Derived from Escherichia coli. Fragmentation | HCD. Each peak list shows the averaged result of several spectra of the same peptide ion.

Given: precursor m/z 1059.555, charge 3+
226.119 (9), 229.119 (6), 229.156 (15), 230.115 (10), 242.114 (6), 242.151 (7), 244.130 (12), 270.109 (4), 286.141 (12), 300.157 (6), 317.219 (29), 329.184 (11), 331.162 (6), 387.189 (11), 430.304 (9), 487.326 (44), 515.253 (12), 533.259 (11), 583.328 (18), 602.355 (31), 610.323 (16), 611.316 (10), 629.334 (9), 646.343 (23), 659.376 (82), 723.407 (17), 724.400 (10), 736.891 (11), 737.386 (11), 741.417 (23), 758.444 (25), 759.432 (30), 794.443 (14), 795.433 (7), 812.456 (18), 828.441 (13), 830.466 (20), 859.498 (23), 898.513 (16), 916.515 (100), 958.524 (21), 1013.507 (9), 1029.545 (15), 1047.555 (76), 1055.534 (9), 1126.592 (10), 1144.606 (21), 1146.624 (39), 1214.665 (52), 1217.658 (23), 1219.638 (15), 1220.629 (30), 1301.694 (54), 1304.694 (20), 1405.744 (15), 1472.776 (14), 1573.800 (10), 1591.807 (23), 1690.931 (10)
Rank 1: TTTTQLLAQWSQLLGETSAVMGTVGN[Deamidated]GLLGK
Estimated probability: 0.99
Elemental formula: C138H230N36O47S
Cleavages seen: 21 of 30
Order not fixed by the main ion series: T1-Q5, S11-L13, G15-E16, L29-K31
Ions assigned: 317.219 [y3] | 430.304 [y4] | 487.326 [y5] | 602.355 [y6] | 659.376 [y7] | 758.444 [y8] | 859.498 [y9] | 916.515 [y10] | 1047.555 [y11] | 1146.624 [y12] | 1217.658 [y13] | 1304.694 [y14] | 1405.744 [y15] | 1591.807 [y17] | 533.259 [b5] | 646.343 [b6] | 759.432 [b7] | 830.466 [b8] | 958.524 [b9] | 1144.606 [b10] | 1472.776 [b13] | 1029.545 [y11-H2O] | 1573.800 [y17-H2O] | 286.141 [b3-H2O] | 387.189 [b4-H2O] | 515.253 [b5-H2O] | 741.417 [b7-H2O] | 812.456 [b8-H2O] | 1126.592 [b10-H2O] | 230.115 [TQ internal] | 242.151 [QL internal] | 300.157 [LGE internal] | 329.184 [SQL internal] | 331.162 [TTQ internal]